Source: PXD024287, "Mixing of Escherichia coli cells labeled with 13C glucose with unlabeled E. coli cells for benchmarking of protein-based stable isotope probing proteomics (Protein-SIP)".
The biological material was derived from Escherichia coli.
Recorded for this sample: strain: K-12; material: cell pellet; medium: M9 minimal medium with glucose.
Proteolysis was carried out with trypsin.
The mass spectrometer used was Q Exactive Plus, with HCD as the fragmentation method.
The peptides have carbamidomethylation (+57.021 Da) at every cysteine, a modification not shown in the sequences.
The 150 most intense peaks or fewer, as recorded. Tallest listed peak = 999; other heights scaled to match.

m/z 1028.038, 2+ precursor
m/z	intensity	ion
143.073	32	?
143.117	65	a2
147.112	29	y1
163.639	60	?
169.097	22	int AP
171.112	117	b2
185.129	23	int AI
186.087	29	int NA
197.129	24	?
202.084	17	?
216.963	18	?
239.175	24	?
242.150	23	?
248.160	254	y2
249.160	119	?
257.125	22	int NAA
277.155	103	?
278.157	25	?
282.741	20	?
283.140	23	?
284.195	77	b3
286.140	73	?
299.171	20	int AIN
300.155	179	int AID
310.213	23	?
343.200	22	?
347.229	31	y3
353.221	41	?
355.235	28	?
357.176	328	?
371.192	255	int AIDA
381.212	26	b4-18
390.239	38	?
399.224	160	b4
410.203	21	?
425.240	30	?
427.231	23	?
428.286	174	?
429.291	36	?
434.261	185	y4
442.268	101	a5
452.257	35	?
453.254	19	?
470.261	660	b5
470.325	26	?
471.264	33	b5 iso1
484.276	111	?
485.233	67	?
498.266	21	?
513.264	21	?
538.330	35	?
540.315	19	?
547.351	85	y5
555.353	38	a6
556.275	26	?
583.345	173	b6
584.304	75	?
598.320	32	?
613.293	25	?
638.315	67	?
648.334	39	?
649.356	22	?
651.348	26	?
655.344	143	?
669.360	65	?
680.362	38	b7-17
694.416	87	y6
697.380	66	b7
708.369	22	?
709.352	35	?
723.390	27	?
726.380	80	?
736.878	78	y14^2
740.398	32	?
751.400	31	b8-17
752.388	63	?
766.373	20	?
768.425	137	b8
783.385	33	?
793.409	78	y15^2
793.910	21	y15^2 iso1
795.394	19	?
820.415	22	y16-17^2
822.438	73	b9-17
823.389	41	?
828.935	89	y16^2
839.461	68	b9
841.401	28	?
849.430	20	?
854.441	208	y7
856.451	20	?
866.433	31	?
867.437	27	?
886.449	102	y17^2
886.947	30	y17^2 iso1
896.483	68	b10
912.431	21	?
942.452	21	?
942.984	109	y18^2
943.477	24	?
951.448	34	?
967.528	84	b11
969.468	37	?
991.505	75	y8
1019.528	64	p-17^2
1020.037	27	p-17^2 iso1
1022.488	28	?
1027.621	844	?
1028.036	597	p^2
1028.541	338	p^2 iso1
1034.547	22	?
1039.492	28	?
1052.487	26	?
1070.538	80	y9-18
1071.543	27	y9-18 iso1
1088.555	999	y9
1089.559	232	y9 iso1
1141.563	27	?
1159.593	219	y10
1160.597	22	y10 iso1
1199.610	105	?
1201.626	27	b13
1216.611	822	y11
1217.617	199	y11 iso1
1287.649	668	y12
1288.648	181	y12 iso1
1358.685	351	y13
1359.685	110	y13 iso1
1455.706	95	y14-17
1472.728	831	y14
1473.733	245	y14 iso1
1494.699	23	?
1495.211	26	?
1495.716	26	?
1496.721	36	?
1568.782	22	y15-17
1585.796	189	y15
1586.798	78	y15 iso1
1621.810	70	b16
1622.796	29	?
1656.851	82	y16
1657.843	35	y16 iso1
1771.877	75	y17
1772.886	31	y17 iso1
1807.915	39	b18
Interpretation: VAIDAINAAGAPHCFLSVTK
Estimated probability: 99%
Molecular formula: C91H147N25O27S
Protein: Phospho-2-dehydro-3-deoxyheptonate aldolase, Phe-sensitive (aroG, P0AB92)
Residues: 195-214
Observed mass: 2054.061 Da
Residues whose order the peaks leave open: V1-A2